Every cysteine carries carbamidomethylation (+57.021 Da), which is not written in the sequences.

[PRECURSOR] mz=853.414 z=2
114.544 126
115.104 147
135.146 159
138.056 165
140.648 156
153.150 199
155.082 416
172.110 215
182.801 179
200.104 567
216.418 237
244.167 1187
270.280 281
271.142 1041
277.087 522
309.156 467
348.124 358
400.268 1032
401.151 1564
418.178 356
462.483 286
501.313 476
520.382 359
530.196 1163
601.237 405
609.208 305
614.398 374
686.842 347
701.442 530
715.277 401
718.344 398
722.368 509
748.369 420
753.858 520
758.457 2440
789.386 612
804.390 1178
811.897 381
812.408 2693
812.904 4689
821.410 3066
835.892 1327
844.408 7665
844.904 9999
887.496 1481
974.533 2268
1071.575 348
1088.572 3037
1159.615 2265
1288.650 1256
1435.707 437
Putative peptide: QAAM[Oxidation]EANSEGSLTRPK - 99%
Bonds covered: 14 of 15
From protein: Complexin-1 (CPLX1, O14810)
Location: 83-98
Organism: Homo sapiens
Stretches of unproven order: P15-K16
Peak labels:
a(2)	172.110
b(2)	200.104
y(2)	244.167
b(3)	271.142
int M[Oxidation]E	277.087
int AM[Oxidation]E	348.124
y(3)	400.268
b(4)-17	401.151
b(4)	418.178
y(4)	501.313
b(5)-17	530.196
b(6)-17	601.237
y(5)	614.398
y(6)	701.442
b(7)-17	715.277
y(13)(2+)	718.344
y(14)(2+)	753.858
y(7)	758.457
y(15)(2+)	789.386
prec-18(2+)	844.408
prec-17(2+)	844.904
y(8)	887.496
y(9)	974.533
y(10)	1088.572
y(11)	1159.615
y(12)	1288.650
y(13)	1435.707

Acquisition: The biological source of the sample is Homo sapiens. The peptide ions were fragmented by HCD.